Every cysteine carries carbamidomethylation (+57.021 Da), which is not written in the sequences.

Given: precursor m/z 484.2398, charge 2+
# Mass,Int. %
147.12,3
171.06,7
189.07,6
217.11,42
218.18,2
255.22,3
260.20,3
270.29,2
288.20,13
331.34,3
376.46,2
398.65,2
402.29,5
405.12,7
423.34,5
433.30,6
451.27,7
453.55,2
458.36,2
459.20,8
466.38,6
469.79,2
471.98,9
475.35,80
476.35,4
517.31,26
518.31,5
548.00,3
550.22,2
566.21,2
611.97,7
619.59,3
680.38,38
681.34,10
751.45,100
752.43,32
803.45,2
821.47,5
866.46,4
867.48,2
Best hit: TDAYDAAIK
Est. probability: 0.99
Modifications: none | Chemical formula: C42H66N10O16 | Theoretical neutral mass: 966.4658 Da | Precursor mass error: -0.8 ppm | Explained intensity: 83% | Bonds covered: 7 of 8 | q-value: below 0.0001
Assigned peaks: {"y1": 147.12, "a2": 189.07, "b2": 217.11, "b3": 288.20, "y3": 331.34, "y4": 402.29, "b4-H2O": 433.30, "b4": 451.27, "parent-H2O(2+)": 475.35, "y5": 517.31, "y5 M+1": 518.31, "b5": 566.21, "y6": 680.38, "y6 M+1": 681.34, "y7": 751.45, "y7 M+1": 752.43, "b8-H2O": 803.45, "b8": 821.47, "y8": 866.46, "y8 M+1": 867.48}

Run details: The sample was sourced from Magallana gigas. Sample details: material: gill mitochondria; extract: phosphoprotein-enriched mitochondrial proteins. The protease here was trypsin. Low-resolution MS/MS; allow 0.5 m/z on fragment masses.